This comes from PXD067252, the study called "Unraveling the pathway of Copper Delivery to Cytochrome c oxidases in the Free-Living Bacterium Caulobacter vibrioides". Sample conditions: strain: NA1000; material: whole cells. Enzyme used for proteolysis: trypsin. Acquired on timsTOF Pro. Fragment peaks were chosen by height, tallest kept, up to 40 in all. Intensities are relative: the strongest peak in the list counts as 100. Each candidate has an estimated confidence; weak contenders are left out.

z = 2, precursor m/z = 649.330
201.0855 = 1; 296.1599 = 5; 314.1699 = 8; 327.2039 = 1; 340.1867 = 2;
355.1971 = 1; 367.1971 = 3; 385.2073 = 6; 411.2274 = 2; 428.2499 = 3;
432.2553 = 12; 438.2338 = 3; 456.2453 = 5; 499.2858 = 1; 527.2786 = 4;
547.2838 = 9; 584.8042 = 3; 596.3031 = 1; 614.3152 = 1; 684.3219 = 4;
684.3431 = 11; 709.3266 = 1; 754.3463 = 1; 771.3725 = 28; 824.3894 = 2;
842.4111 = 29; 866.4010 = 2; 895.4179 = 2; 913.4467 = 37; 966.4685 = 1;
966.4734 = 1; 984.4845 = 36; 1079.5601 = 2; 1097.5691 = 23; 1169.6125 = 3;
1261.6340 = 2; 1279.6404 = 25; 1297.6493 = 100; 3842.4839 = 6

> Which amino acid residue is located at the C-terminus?
R, that is, arginine.

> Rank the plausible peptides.
EALAAASHDGVTR (almost certain)

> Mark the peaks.
prec	1297.6493
y9	913.4467
y10	984.4845
y8	842.4111
y7	771.3725
y11	1097.5691
y4	432.2553
y6	684.3431
y5	547.2838
b3	314.1699
b4	385.2073
b3-H2O	296.1599
b5	456.2453
b6	527.2786
b4-H2O	367.1971
y12²⁺	584.8042
a5	428.2499
b5-H2O	438.2338
b9	866.4010
y8-H2O	824.3894
y11-H2O	1079.5601
b2	201.0855
internal ALAA	327.2039
y10-H2O	966.4734
b7	614.3152
a6	499.2858
y7-NH3	754.3463
b7-H2O	596.3031